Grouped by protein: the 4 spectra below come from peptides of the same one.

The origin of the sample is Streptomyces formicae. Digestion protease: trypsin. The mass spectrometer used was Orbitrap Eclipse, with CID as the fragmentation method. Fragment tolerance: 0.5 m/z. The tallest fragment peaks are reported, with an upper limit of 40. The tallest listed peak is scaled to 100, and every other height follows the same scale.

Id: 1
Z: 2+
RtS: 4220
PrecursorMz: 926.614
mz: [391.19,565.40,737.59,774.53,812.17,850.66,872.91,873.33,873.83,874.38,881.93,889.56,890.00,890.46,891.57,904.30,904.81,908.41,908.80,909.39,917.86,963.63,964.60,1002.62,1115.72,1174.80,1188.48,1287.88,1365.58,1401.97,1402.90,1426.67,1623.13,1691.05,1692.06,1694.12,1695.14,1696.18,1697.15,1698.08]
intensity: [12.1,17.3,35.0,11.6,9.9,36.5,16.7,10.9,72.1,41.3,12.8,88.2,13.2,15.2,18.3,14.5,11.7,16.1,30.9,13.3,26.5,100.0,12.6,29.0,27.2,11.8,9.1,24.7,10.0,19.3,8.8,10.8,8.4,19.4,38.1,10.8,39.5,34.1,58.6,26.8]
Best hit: [+304.2071]-K[+304.2071]LLPNINK[+304.2071]
How sure: 0.99
Other possibilities: none
Peaks accounted for:
565.40 → y2
737.59 → b1
774.53 → y4-H2O
850.66 → b2
889.56 → y5
917.86 → p-H2O++
963.63 → b3
964.60 → b3 iso1
1002.62 → y6
1115.72 → y7
1174.80 → b5
1287.88 → b6
1401.97 → b7
1402.90 → b7 iso1

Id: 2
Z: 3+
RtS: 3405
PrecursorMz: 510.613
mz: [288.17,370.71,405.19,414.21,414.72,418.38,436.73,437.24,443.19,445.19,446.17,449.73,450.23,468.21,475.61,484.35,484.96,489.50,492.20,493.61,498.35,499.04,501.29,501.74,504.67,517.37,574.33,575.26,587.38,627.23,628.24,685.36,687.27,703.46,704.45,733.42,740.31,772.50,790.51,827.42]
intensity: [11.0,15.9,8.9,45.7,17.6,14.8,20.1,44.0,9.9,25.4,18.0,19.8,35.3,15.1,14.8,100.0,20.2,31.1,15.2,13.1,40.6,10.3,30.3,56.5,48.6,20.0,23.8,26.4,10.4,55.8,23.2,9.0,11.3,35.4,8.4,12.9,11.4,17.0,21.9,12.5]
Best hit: [+304.2071]-LVGESLEDHAR
How sure: 0.99
Other possibilities: none
Peaks accounted for:
370.71 → y6++
414.21 → y7++
418.38 → b1
489.50 → a2
498.35 → y4
504.67 → p-H2O+++
517.37 → b2
574.33 → b3 or b8++
627.23 → y5
628.24 → y5 iso1
685.36 → b4-H2O
703.46 → b4
704.45 → b4 iso1
740.31 → y6
772.50 → b5-H2O
790.51 → b5
827.42 → y7

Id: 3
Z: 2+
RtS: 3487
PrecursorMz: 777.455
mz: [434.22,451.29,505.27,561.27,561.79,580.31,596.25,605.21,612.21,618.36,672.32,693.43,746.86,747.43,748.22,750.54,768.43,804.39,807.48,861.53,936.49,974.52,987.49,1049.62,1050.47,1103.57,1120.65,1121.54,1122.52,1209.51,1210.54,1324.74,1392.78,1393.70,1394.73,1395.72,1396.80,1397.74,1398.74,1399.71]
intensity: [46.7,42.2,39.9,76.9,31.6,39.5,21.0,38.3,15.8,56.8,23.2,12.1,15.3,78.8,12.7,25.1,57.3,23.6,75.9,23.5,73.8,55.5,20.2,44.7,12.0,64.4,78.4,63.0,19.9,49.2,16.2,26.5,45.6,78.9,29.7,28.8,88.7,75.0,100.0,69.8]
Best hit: [+304.2071]-EAIEGGIEK[+304.2071]
How sure: 0.99
Other possibilities: none
Peaks accounted for:
434.22 → b1
451.29 → y1
505.27 → b2
561.27 → y8++
580.31 → y2
618.36 → b3
693.43 → y3
747.43 → b4
750.54 → y4
768.43 → p-H2O++
804.39 → b5
807.48 → y5
861.53 → b6
936.49 → y6
974.52 → b7
1049.62 → y7
1050.47 → y7 iso1
1103.57 → b8
1120.65 → y8
1121.54 → y8 iso1

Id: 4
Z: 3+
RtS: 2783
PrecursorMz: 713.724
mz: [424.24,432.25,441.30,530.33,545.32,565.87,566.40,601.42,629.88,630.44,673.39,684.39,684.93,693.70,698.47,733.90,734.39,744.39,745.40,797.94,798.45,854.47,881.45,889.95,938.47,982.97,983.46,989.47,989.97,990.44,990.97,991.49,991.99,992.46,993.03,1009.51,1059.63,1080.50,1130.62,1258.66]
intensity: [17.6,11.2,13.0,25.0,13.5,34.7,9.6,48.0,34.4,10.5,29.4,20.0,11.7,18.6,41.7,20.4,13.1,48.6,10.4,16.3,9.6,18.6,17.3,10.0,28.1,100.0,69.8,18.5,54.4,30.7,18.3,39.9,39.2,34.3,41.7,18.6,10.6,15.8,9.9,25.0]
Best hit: [+304.2071]-QREEIVAAGHAQLAADR
How sure: 0.99
Other possibilities: none
Peaks accounted for:
424.24 → b4++
432.25 → y4
441.30 → y8++
530.33 → b6++
545.32 → y5
565.87 → b7++
601.42 → b8++
629.88 → b9++
673.39 → y6
698.47 → b10++
733.90 → b11++
744.39 → y7
745.40 → y7 iso1
797.94 → b12++
881.45 → y8
889.95 → b14++
938.47 → y9
982.97 → b16++
1009.51 → y10
1059.63 → b6
1080.50 → y11
1130.62 → b7
1258.66 → b9

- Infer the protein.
  ATP synthase subunit b (atpF, A0A291QGD3).

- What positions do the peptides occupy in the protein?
  KLLPNINK (41-48), EAIEGGIEK (55-63), QREEIVAAGHAQLAADR (114-130), LVGESLEDHAR (152-162).

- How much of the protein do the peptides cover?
  45 of 182 amino acid residues (25%).